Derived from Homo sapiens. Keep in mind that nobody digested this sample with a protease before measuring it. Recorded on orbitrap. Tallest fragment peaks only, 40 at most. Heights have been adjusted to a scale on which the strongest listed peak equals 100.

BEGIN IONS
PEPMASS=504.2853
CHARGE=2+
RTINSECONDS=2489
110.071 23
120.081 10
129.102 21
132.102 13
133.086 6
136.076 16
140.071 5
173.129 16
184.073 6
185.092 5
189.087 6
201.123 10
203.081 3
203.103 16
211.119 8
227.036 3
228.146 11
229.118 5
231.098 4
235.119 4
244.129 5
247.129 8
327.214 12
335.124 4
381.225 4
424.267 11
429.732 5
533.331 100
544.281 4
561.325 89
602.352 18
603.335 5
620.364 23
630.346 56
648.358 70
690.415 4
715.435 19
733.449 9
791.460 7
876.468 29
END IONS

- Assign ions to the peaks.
  110.071 [immonium H], 132.102 [y(1)], 173.129 [internal-SL-CO], 201.123 [internal-SL], 211.119 [b(2)-NH3], 228.146 [b(2)], 229.118 [y(2)-H2O], 235.119 [internal-PH], 247.129 [y(2)], 327.214 [b(3)], 381.225 [b(7)²⁺], 424.267 [b(4)], 429.732 [b(8)-H2O²⁺], 533.331 [a(5)], 561.325 [b(5)], 620.364 [a(6)], 630.346 [b(6)-H2O], 648.358 [b(6)], 876.468 [b(8)]

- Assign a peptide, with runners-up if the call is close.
  ARVPHSLDL, very strong

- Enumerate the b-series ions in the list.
  b2, b3, b4, b5, b6, b7 and b8.

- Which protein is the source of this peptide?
  E3 ubiquitin-protein ligase HUWE1 (HUWE1, Q7Z6Z7), residues 2226 to 2234.